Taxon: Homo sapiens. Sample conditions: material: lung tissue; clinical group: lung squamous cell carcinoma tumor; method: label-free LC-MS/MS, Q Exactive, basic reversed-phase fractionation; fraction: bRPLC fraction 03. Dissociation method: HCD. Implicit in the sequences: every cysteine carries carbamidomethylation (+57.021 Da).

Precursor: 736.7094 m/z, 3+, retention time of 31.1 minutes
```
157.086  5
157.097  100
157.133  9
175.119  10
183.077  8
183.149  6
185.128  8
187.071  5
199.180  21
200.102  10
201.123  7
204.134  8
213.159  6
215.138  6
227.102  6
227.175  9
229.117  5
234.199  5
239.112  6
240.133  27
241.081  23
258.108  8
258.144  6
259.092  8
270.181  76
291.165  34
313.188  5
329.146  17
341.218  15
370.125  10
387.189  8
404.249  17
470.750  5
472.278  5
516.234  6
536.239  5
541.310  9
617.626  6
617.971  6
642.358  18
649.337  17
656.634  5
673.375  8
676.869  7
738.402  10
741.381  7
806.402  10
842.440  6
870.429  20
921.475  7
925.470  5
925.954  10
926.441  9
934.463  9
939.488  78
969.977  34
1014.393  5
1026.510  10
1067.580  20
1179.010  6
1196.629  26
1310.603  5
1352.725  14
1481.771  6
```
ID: (+43.01)-ILAQEEEGVEKPAETHLSGK (near certain)
Modified residues: carbamylation on the N-terminus; Error: -0.3 ppm; Explained intensity: 76%; Bond coverage: 15 of 19; Protein: DDRGK domain-containing protein 1 (DDRGK1, Q96HY6); Organism: Homo sapiens; Precursor neutral mass: 2207.106 Da; Residues the ladder does not order: G8-V9, A13-E14, G19-K20
Fragment matches: 157.097: b1, 157.133: internal LA-CO, 185.128: internal LA, 187.071: internal EG, 200.102: internal AQ, 201.123: internal LS, 204.134: y2, 229.117: internal VE, 239.112: internal TH, 240.133: internal EK-H2O, 241.081: internal EE-H2O, 258.108: internal QE, 258.144: internal EK, 259.092: internal EE, 270.181: b2, 291.165: y3, 313.188: internal LAQ, 329.146: internal AQE, 341.218: b3, 404.249: y4, 541.310: y5, 642.358: y6, 676.869: y13^2+, 741.381: y14^2+, 842.440: y8, 870.429: y16^2+, 921.475: y9-H2O, 925.954: y17-NH3^2+, 934.463: y17^2+, 939.488: y9, 969.977: y18^2+, 1026.510: y19^2+, 1067.580: y10, 1196.629: y11, 1352.725: y13, 1481.771: y14